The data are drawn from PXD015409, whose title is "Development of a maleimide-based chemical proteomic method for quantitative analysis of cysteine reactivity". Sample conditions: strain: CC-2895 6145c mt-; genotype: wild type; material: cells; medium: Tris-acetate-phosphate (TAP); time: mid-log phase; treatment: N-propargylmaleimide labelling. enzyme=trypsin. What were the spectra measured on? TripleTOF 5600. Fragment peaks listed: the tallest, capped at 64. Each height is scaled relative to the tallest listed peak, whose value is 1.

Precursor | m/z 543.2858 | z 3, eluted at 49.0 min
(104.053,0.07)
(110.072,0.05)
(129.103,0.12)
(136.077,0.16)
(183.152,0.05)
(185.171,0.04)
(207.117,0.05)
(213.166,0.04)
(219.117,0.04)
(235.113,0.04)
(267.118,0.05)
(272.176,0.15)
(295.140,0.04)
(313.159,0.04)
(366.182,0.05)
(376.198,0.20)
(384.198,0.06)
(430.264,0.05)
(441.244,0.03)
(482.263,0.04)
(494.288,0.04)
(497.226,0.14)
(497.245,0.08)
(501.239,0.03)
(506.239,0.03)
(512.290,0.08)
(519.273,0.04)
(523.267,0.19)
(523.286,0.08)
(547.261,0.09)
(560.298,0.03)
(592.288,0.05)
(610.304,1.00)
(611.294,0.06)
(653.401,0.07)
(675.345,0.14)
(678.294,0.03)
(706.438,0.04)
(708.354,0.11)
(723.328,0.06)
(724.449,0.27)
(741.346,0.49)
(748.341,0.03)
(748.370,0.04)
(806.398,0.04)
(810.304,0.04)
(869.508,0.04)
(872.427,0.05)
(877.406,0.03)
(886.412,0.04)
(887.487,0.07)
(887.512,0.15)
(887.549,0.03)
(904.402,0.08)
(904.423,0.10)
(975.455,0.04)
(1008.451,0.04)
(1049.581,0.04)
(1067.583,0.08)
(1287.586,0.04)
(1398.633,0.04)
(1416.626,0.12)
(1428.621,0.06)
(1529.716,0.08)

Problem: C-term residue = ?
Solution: Arginine, symbol R.

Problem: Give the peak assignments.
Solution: 376.198 (y3); 523.267 (y4); 610.304 (y5); 741.346 (y6); 904.402 (y7); 975.455 (y8); 1287.586 (y12); 708.354 (y13^2); 213.166 (b2); 653.401 (b7); 724.449 (b8); 887.487 (b9); 506.239 (y4-17); 592.288 (y5-18); 723.328 (y6-18); 886.412 (y7-18); 1398.633 (y13-17); 706.438 (b8-18); 869.508 (b9-18); 104.053 (M immonium); 136.077 (Y immonium)

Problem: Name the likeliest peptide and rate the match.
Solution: VLKPGGTAYMSFSNR (confident)

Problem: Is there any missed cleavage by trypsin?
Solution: It has none.

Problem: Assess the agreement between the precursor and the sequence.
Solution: Calculated m/z: 543.2802; error: +10.3 ppm.